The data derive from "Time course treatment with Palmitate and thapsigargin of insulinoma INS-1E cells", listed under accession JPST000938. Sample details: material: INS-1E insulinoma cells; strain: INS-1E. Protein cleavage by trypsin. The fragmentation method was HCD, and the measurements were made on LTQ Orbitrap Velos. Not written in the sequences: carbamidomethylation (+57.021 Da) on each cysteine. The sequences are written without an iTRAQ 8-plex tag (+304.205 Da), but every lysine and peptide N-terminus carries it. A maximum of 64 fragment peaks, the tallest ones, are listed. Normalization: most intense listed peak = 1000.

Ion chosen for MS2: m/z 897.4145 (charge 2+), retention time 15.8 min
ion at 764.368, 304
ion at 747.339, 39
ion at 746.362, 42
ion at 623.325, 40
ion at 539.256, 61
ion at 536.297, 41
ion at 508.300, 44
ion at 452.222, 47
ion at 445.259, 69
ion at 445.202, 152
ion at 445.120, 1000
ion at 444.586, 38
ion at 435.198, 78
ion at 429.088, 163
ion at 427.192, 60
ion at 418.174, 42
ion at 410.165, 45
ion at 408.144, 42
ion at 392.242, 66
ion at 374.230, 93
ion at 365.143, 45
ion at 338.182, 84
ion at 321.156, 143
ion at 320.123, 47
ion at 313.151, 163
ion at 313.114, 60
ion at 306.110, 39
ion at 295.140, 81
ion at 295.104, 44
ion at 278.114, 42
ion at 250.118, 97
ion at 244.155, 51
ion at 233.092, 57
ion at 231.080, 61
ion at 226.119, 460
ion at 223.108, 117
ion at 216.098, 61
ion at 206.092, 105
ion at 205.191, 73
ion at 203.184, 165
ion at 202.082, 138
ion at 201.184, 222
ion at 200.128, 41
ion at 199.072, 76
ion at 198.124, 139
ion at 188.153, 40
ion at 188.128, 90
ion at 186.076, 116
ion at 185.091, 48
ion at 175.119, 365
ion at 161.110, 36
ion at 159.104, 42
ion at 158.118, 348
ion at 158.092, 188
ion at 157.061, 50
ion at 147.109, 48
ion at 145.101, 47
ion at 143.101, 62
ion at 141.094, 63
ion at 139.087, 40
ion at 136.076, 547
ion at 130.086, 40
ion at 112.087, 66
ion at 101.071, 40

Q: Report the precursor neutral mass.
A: The m/z less the proton mass (1.00728), all multiplied by 2, is 1792.814 Da.

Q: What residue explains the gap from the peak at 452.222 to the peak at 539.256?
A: The step is 87.034; serine (S) has residue mass 87.032 and matches it.

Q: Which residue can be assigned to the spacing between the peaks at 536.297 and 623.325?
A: Here the gap is 87.028, a match for serine (S) with its residue mass of 87.032.

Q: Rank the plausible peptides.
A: {"SGSSYEDPQSNYR": "very high"}

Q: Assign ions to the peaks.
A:
| m/z | ion |
|---|---|
| 136.076 | Y immonium |
| 175.119 | y1 |
| 764.368 | y6 |
| 158.092 | y1-NH3 |
| 313.151 | int(PQS) |
| 321.156 | y2-NH3 |
| 338.182 | y2 |
| 295.140 | int(PQS-H2O) |
| 435.198 | y3-NH3 |
| 112.087 | R-NH3 immonium |
| 392.242 | b1 |
| 539.256 | y4 |
| 427.192 | int(PQSN) |
| 452.222 | y3 |
| 365.143 | int(SNY) |
| 508.300 | a3 |
| 746.362 | y6-H2O |
| 408.144 | int(YED) |
| 536.297 | b3 |
| 101.071 | Q immonium |
| 623.325 | b4 |
| 747.339 | y6-NH3 |

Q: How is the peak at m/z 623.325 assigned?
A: It is b4 at m/z 623.325: the first 4 residues (SGSS), charge 1+.

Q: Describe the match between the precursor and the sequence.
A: Calculation gives m/z 897.4158, hence an error of -1.5 ppm.

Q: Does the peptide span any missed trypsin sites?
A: Missed sites: 0.

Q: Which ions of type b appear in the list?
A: b1, b3 and b4.